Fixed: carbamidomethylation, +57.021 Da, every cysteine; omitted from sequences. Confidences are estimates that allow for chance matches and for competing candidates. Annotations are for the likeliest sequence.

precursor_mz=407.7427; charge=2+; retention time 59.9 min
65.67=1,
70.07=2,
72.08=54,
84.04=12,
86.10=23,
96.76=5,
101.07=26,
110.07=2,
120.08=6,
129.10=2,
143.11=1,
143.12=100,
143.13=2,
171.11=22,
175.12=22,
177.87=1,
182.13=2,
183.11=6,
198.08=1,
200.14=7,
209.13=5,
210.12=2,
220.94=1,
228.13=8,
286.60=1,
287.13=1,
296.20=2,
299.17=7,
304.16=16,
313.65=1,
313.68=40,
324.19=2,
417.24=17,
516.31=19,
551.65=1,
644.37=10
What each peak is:
imm. V: 72.08
imm. E-18: 84.04
imm. L/I: 86.10
imm. Q: 101.07
a2: 143.12
b2: 171.11
y1: 175.12
internal VQ-28: 200.14
internal VQ: 228.13
y2-17: 287.13
b3: 299.17
y2: 304.16
y5-18(2+): 313.68
y3: 417.24
y4: 516.31
y5: 644.37
Proposed sequence: AVQVIER
Chance of being right: 0.99
Modified residues: none
Error: -0.0 ppm
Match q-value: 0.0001
Measured neutral mass: 813.471 Da
Order not fixed by the main ion series: A1-V2

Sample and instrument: Sample from Trichoplax sp. H2. Sample details: material: whole animals. Protease: trypsin. Instrument: Q Exactive; fragmentation: HCD.